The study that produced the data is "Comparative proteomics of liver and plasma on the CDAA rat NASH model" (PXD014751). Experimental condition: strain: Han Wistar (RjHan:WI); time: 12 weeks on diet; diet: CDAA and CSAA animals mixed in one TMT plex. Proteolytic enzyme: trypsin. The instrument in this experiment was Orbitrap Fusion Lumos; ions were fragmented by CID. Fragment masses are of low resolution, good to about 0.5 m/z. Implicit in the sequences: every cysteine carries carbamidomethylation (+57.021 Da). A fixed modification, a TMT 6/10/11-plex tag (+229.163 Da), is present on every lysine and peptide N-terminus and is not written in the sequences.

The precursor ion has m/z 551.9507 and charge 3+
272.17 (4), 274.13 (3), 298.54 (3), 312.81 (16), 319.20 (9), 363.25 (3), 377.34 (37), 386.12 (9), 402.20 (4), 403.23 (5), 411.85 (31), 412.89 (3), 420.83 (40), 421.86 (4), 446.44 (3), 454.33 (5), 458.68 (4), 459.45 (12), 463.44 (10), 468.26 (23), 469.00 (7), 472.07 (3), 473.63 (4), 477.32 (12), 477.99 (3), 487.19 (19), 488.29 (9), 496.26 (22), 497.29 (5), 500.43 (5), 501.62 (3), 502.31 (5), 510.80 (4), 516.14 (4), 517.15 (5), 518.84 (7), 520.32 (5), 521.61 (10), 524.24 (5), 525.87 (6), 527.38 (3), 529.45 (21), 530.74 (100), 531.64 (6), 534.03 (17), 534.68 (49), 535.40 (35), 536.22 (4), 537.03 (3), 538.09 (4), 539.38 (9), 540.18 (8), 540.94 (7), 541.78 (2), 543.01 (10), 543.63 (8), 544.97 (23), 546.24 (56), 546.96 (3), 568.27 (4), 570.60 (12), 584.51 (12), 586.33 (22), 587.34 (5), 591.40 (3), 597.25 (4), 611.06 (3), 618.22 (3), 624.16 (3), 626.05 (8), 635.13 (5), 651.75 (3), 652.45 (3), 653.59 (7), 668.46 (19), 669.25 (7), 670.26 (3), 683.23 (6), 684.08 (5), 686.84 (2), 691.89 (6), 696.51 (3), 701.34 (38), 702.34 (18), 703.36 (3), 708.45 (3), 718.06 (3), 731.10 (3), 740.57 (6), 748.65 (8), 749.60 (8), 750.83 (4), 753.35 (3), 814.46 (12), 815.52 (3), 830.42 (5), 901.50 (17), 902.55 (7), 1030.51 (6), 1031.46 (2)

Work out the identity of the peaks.
y2 +PR = 272.17; y3 +N = 386.12; y4 +T = 487.19; y5 +V = 586.33; y6 +D = 701.34; y7 +L = 814.46; y8 +S = 901.50; y9 +E = 1030.51; b2 +EH = 496.26; b3^2 +Q = 312.81; b4 +E = 753.35; b4^2 = 377.34; b5^2 +S = 420.83; b6^2 +L = 477.32; b7^2 +D = 534.68; b8^2 +V = 584.51; y5-18 = 568.27; a2 or b6-18^2 = 468.26; precursor-18^3 = 546.24; y4 13C = 488.29; b2 13C = 497.29; y5 13C = 587.34; y6 13C = 702.34; y7 13C = 815.52; y8 13C = 902.55; y9 13C = 1031.46

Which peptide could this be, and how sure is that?
EHQESLDVTNPR (confidence 99%)